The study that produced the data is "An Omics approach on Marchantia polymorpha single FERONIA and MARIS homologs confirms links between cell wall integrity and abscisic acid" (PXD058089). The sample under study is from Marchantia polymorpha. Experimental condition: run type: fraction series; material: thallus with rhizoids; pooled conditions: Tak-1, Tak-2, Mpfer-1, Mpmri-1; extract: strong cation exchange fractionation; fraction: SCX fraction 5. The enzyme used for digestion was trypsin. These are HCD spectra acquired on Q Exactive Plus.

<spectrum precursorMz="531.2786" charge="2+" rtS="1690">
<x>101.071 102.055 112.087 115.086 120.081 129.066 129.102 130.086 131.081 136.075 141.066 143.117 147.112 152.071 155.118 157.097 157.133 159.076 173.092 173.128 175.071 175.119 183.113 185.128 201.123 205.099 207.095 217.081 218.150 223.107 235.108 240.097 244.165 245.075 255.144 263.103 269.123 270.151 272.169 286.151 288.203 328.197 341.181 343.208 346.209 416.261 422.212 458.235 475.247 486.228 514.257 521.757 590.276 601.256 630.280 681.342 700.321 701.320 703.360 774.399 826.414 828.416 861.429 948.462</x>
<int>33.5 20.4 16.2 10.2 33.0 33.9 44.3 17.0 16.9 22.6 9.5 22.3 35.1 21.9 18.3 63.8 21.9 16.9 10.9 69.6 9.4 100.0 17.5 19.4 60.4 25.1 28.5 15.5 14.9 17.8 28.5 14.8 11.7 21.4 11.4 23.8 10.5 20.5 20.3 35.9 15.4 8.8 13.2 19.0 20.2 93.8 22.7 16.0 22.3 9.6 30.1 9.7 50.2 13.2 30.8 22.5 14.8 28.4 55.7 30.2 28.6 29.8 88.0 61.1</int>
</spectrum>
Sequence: LSSALDEQAK
Estimated confidence: 99%
Not ruled out: none close
Modifications: none
Theoretical neutral mass: 1060.5401 Da
Backbone bonds with an ion: 9 of 9
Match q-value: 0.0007
Precursor neutral mass: 1060.543 Da
Order not fixed by the main ion series: none
Interpreted peaks:
147.11,y1
218.15,y2
346.21,y3
475.25,y4
590.28,y5
703.36,y6
774.40,y7
861.43,y8
948.46,y9
201.12,b2
129.10,y1-H2O
130.09,y1-NH3
328.20,y3-H2O
422.21,y8-H2O(2+)
183.11,b2-H2O
341.18,b4-H2O
173.13,a2
101.07,immonium Q
102.06,immonium E